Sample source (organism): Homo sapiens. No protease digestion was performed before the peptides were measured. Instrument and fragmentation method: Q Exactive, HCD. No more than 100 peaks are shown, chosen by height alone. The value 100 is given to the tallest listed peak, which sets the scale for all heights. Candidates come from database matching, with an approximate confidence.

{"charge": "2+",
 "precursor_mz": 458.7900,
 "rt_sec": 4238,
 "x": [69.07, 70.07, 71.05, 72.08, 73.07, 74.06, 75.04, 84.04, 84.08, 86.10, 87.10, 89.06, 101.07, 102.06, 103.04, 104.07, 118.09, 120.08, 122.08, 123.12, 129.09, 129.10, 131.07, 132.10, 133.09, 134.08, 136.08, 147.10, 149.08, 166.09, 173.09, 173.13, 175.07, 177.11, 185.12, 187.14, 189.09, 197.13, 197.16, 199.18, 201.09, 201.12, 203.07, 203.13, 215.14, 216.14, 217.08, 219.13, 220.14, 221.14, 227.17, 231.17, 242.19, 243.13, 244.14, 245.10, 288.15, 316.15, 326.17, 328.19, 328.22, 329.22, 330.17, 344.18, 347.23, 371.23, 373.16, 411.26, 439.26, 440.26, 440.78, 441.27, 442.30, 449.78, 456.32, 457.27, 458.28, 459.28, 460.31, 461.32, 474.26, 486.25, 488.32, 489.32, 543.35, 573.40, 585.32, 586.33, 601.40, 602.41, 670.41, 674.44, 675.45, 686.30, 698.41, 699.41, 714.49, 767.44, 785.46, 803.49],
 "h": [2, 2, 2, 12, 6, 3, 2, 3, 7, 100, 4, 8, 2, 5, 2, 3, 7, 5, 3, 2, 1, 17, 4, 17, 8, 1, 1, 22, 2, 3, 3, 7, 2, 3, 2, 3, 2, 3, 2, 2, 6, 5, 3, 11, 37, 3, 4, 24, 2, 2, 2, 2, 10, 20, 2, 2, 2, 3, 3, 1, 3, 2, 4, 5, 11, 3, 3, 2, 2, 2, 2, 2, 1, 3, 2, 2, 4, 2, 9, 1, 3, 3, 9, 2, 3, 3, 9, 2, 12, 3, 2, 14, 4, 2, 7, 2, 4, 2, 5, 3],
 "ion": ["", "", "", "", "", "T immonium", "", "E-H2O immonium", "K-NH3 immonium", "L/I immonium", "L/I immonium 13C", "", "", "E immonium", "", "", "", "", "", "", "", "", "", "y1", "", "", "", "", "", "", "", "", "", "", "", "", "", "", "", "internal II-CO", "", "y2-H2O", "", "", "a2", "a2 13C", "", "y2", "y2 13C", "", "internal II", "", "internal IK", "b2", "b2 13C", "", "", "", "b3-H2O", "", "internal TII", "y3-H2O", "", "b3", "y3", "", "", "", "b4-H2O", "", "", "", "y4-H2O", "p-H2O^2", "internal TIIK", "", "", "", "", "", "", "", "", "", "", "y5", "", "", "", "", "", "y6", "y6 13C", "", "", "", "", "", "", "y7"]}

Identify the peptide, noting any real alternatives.
LETIIKSL [0.99]

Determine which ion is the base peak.
The peak at m/z 86.10 is assigned to L/I immonium, which represents the immonium ion of leucine or isoleucine.

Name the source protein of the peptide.
Epidermal growth factor receptor substrate 15-like 1 (EPS15L1, Q9UBC2), residues 526 to 533.

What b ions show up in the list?
b2 and b3.